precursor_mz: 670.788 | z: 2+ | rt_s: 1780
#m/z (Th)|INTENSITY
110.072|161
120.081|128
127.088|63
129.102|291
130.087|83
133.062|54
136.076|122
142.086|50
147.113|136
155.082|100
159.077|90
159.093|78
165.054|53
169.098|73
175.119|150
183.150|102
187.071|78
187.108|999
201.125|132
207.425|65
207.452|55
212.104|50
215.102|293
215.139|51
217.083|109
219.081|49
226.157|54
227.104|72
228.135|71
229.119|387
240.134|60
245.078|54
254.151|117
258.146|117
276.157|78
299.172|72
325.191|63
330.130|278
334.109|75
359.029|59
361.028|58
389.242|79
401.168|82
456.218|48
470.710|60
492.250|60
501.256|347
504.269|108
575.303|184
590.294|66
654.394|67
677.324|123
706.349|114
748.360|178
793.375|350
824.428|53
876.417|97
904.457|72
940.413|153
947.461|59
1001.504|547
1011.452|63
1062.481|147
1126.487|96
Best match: DVDAM(ox)SMADIEK, 0.99
Mods: oxidation on M5; Monoisotopic mass: 1339.5636 Da; Explained intensity: 46%; Order not shown by the fragments: D1-V2
Annotation: {"187.108": "a2", "793.375": "y7", "215.102": "b2", "129.102": "y1-H2O", "330.130": "b3", "575.303": "y5", "940.413": "y8", "1062.481": "y10-CH4SO", "147.113": "y1", "258.146": "y2-H2O", "706.349": "y6", "504.269": "y4", "876.417": "y8-CH4SO", "1126.487": "y10", "130.087": "y1-NH3", "401.168": "b4", "389.242": "y3", "276.157": "y2", "334.109": "int. DAM(ox)", "1011.452": "y9", "470.710": "y8^2+"}

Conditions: The peptides come from proteins digested with trypsin. Setup: Q Exactive, HCD.